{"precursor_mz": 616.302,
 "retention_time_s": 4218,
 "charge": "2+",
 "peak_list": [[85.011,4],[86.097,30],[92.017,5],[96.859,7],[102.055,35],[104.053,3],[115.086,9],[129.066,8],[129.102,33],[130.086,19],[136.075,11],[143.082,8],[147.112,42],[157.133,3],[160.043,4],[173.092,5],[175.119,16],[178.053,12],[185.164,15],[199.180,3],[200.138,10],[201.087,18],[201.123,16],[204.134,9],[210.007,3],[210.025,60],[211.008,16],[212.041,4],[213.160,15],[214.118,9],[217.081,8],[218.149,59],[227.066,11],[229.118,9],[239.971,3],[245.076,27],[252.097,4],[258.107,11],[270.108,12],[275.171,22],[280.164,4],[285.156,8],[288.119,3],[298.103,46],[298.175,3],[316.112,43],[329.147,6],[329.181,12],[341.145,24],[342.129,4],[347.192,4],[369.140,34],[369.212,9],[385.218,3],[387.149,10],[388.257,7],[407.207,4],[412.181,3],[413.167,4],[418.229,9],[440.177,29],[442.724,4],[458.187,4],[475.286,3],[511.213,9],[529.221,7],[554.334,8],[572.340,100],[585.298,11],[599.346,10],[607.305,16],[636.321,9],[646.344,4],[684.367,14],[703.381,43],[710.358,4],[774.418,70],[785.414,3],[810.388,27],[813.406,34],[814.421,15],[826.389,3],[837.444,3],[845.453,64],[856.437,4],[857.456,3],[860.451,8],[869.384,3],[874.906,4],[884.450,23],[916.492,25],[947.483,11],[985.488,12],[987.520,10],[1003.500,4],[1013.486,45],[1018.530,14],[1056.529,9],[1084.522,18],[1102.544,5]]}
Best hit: EDAAAAMPSIAGK 0.99
PTMs: none
Formula: C51H86N14O19S
Monoisotopic mass: 1230.5914 Da
Cleavages seen: 12 of 12
From protein: chitinase (chiC, Q9I1H5)
Position in protein: 14-26
Fragment annotation: 86.10 L/I immonium, 102.06 a(1), 104.05 M immonium, 115.09 AA-CO internal, 129.07 AG internal, 129.10 y(1)-H2O, 130.09 y(1)-NH3, 143.08 AA internal, 147.11 y(1), 201.12 SI internal, 204.13 y(2), 214.12 AAA internal, 217.08 a(2), 227.07 b(2)-H2O, 245.08 b(2), 258.11 DAA internal, 275.17 y(3), 280.16 PSI-H2O internal, 285.16 AAAA internal, 288.12 a(3), 298.10 b(3)-H2O, 298.18 PSI internal, 316.11 b(3), 329.15 DAAA internal, 329.18 SIAG internal, 369.14 b(4)-H2O, 369.21 PSIA internal, 387.15 b(4), 388.26 y(4), 440.18 b(5)-H2O, 458.19 b(5), 475.29 y(5), 511.21 b(6)-H2O, 529.22 b(6), 554.33 y(6)-H2O, 572.34 y(6), 703.38 y(7), 774.42 y(8), 845.45 y(9), 916.49 y(10), 987.52 y(11), 1102.54 y(12)
Further peaks fit a co-eluting peptide: RVEAEVEAEAK (2+), giving 218.15 y(2), 347.19 y(3), 385.22 b(3), 418.23 y(4), 585.30 b(5), 684.37 b(6), 813.41 b(7), 884.45 b(8), 1013.49 b(9), 1084.52 b(10)

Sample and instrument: Organism of origin: Pseudomonas aeruginosa PAO1. Recorded for this sample: strain: PAO1; material: cell lysate; medium: iron-starvation medium. Proteolytic enzyme: trypsin. Instrument of acquisition: Q Exactive.